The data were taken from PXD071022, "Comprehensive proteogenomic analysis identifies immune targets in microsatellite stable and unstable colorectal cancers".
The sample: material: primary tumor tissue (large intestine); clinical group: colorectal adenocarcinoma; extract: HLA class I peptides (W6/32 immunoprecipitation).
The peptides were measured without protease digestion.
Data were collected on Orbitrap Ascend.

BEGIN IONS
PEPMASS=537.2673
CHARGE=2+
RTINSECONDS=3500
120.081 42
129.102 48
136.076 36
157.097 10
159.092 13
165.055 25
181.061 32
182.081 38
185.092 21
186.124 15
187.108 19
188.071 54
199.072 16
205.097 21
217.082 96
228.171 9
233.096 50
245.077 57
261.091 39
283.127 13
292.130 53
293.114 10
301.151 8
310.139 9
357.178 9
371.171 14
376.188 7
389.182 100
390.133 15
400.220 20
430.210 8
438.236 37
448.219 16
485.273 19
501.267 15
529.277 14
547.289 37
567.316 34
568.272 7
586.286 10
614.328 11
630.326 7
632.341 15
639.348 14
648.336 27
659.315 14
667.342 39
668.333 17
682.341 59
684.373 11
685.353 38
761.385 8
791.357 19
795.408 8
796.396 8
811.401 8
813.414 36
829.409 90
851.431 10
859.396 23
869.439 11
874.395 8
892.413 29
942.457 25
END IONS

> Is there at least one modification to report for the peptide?
No, none.

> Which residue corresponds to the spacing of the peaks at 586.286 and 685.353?
gap=99.067; residue=valine (V); residue mass=99.068

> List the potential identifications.
EAKQEVPSW (99%)

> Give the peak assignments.
205.097 y1, 292.130 y2, 389.182 y3, 586.286 b5, 685.353 b6, 869.439 b8, 371.171 y3-18, 568.272 b5-18, 667.342 b6-18, 668.333 b6-17, 851.431 b8-18, 357.178 internal-QEV, 485.273 internal-KQEV, 159.092 W immonium
Probable co-eluting peptide: MEEFVKQY, 2+, precursor 537.25. Ions: 182.081 y1, 261.091 b2, 310.139 y2, 390.133 b3, 438.236 y3, 684.373 y5, 813.414 y6, 942.457 y7